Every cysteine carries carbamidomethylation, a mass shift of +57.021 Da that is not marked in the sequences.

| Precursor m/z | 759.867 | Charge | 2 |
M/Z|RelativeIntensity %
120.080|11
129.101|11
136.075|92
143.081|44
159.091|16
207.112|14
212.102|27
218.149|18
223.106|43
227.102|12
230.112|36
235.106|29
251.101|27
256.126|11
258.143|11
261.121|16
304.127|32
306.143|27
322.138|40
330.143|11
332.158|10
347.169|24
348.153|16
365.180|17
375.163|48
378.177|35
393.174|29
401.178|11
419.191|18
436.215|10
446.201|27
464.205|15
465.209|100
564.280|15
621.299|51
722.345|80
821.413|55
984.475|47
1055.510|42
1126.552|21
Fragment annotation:
  218.149 y2 +AK
  378.177 y3 +C
  465.209 y4 +S
  564.280 y5 +V
  621.299 y6 +G
  722.345 y7 +T
  821.413 y8 +V
  984.475 y9 +Y
  1055.510 y10 +A
  1126.552 y11 +A
  143.081 b2 +AA
  230.112 b3 +S
  393.174 b4 +Y
  129.101 y1-H2O
  212.102 b3-H2O
  375.163 b4-H2O
  446.201 b5-H2O
  365.180 a4
  207.112 YA-CO internal
  223.106 SY-CO internal
  235.106 YA internal
  251.101 SY internal
  258.143 VTG internal
  304.127 ASY-H2O internal
  306.143 YAA internal
  322.138 ASY internal
  136.075 Imm-Y
Best candidate: AASYAAYVTGVSCAK
Confidence: almost certain
PTMs: only the fixed ones
Chemical formula: C66H103N17O22S
Calculated monoisotopic mass: 1517.7184 Da
Explained intensity: 85%
Backbone bonds with an ion: 12 of 14
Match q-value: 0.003

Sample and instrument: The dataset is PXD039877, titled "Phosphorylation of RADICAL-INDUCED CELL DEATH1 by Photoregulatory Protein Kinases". Biological source: Arabidopsis thaliana. The proteins underwent trypsin digestion. Instrument: Q Exactive HF, HCD.